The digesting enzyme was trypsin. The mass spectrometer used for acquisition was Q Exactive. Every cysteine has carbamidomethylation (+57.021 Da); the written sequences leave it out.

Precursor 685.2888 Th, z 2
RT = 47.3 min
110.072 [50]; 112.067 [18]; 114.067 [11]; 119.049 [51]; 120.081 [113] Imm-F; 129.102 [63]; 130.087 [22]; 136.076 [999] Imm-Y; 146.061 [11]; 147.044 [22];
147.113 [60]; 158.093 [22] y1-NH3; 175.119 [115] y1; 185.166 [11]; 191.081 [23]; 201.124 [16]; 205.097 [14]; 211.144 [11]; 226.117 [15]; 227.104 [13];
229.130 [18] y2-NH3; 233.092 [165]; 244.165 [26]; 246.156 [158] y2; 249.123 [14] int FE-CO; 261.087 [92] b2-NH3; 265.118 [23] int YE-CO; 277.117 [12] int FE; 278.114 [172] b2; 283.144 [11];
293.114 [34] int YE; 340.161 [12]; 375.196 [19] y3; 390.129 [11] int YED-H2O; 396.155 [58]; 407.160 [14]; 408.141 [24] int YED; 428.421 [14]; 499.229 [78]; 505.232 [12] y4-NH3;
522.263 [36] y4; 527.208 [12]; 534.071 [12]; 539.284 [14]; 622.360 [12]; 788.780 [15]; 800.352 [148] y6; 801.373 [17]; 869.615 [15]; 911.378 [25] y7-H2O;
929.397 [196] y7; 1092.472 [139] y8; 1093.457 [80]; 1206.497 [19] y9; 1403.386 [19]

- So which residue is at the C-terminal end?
  It is arginine (R).

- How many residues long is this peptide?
  The peptide is 10 residues long.

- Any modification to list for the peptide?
  No.

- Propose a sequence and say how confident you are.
  YNYEDYFEAR 99%

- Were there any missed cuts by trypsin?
  Zero missed sites.